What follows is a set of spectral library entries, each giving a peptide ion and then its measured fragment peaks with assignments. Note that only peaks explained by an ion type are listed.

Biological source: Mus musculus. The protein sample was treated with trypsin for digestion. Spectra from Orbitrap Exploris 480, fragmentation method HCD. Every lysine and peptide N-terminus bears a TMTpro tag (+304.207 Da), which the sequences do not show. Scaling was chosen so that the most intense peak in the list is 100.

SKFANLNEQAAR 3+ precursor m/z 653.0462
175.120/100 = y1+
305.216/52 = cleaved tag
445.255/48 = y4+
521.834/19 = b4++
574.298/17 = y5+
578.858/63 = b5++
635.400/20 = b6++
688.342/27 = y6+
692.425/28 = b7++
756.944/22 = b8++
801.426/33 = y7+
915.470/24 = y8+
986.506/30 = y9+
1133.579/44 = y10+
How sure: secure, 99%